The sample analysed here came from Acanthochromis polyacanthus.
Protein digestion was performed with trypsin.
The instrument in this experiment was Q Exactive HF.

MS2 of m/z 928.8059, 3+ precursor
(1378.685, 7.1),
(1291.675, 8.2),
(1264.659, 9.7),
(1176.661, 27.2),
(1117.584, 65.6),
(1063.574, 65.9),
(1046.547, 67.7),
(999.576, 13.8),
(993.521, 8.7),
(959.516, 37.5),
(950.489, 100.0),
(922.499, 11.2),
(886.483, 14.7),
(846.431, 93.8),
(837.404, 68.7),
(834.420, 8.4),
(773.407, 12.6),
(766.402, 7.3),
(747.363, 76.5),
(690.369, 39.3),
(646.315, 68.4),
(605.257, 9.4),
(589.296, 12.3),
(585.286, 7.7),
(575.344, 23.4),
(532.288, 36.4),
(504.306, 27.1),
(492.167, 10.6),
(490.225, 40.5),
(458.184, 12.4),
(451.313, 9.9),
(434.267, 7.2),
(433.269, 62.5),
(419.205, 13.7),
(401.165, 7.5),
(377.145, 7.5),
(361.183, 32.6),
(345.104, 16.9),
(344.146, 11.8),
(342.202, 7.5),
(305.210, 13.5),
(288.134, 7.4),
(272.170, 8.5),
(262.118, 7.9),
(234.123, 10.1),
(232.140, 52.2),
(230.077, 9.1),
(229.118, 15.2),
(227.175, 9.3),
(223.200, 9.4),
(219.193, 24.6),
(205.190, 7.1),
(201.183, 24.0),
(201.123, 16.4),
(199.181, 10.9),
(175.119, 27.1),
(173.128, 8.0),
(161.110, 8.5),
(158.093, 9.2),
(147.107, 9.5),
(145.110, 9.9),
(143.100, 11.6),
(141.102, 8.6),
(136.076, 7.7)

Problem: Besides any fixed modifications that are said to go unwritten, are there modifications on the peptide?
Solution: The answer is yes: an iTRAQ 8-plex tag on the N-terminus and oxidation on M5.

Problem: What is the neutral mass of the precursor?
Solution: Using (m/z − 1.00728) × 3, the mass is 2783.396 Da.

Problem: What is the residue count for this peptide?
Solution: 23 residues in total.

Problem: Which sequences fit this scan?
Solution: (itraq8)-QAADM(ox)ILLDDNFASIVTGVEEGR
Reliability: secure
Could also be: -

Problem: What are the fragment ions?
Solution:
mz,ion
158.093,y1-NH3
173.128,internal SI-CO
175.119,y1
199.181,internal IL-CO
201.123,internal SI
227.175,internal IL
229.118,internal LD
230.077,internal DN
232.140,y2
234.123,internal NF-CO
262.118,internal NF
305.210,whole tag
342.202,internal LLD
344.146,internal LDD
345.104,internal DDN
361.183,y3
377.145,internal DNF
433.269,b1
490.225,y4
504.306,b2
575.344,b3
589.296,y5
646.315,y6
690.369,b4
747.363,y7
773.407,b5-CH4SO
837.404,b5
846.431,y8
922.499,a6
950.489,b6
959.516,y9
999.576,b7-CH4SO
1046.547,y10
1063.574,b7
1117.584,y11
1176.661,b8
1264.659,y12
1291.675,b9
1378.685,y13

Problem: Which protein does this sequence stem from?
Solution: Sodium/potassium-transporting ATPase subunit alpha (A0A3Q1F6B1), residues 744 to 766 (shared; other genes: 7).

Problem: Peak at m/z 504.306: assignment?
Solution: The peak at m/z 504.306 is assigned to b2, which represents the first 2 residues (QA), charge 1+.